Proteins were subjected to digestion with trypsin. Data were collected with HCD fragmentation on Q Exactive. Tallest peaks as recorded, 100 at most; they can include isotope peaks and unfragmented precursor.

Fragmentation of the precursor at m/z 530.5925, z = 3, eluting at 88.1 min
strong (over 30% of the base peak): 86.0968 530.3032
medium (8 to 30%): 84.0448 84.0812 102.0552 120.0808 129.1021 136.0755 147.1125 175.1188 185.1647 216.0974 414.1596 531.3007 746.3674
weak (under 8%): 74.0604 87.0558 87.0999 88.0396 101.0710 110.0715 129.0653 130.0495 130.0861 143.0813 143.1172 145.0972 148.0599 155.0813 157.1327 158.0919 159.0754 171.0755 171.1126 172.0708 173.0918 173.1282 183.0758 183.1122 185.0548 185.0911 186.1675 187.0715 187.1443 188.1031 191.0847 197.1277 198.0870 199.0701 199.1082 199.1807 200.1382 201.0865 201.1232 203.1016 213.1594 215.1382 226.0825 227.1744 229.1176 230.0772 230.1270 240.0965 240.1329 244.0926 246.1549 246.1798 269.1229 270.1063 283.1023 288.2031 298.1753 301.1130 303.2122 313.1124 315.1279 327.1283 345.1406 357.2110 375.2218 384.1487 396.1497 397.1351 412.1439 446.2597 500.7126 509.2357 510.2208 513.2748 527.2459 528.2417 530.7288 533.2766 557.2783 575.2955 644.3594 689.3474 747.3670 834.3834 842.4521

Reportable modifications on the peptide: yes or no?
Nope.

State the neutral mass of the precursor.
Using (m/z − 1.00728) × 3, the mass is 1588.756 Da.

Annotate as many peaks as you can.
ion	m/z
y1 +K	147.1125
y1^2+	74.0604
y2 +V	246.1798
y3 +E	375.2218
y4 +A	446.2597
y5 +E	575.2955
y6 +N	689.3474
y7 +G	746.3674
b2 +DN	230.0772
y1-18	129.1021
y1-17	130.0861
y3-18	357.2110
b3-18	313.1124
b4-18	414.1596
b5-18	527.2459
a1	88.0396
int(EGN-18)	283.1023
int(EGN)	301.1130
int(NEA)	315.1279
Imm-E-18	84.0448
Imm-K-17	84.0812
Imm-L/I	86.0968
Imm-N	87.0558
Imm-E	102.0552
Imm-L/I M+1	87.0999
y7 M+1	747.3670

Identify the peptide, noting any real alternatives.
1. DNTTIVAEGNEAEVK (confidence 0.99)

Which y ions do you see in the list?
y1, y2, y3, y4, y5, y6 and y7.

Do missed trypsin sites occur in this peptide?
No, none.

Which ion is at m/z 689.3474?
Ion: y6. m/z: 689.3474. Corresponds to the last 6 residues (NEAEVK), charge 1+.